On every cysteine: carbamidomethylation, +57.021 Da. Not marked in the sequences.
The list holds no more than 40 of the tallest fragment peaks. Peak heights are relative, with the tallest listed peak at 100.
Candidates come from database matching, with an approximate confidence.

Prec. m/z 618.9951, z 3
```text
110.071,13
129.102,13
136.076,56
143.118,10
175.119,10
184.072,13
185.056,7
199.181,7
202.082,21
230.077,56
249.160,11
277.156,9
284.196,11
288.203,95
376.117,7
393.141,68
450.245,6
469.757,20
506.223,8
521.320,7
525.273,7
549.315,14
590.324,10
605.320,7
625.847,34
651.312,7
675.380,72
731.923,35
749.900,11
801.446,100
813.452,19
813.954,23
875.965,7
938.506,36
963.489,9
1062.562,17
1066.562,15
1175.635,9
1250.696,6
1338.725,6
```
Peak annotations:
  801.446 y7
  288.203 y2
  675.380 y12++
  393.141 b3
  230.077 b2
  136.076 immonium Y
  938.506 y8
  731.923 y13++
  625.847 y11++
  813.954 y14++ isotope
  202.082 a2
  469.757 y8++
  813.452 y14++
  1066.562 y9
  110.071 immonium H
  249.160 internal YI-CO
  284.196 internal IVA
  590.324 y10++
  175.119 y1
  277.156 internal YI
  506.223 b4
  376.117 b3-NH3
  525.273 y9-NH3++
  605.320 y5
  450.245 internal ALQH
  1250.696 y11
Possible sequences:
1) NDYIVALQHPVTTDIR, near certain, 99%
Molecular formula: C82H131N23O26
Theoretical neutral mass: 1853.9636 Da
Precursor error: -0.0 ppm
Backbone bonds with an ion: 11 of 15
Observed mass: 1853.963 Da

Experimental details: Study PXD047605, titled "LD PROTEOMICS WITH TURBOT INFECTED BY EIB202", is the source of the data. The origin of the sample is Scophthalmus maximus. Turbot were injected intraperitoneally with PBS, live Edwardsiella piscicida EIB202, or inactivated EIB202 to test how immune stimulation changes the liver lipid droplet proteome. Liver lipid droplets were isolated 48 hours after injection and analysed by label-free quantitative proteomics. Recorded for this sample: material: liver lipid droplets; time: 48 hours post-injection; treatment: PBS injection (control). Enzyme: trypsin. Spectra were acquired by HCD fragmentation; the instrument was Q Exactive HF.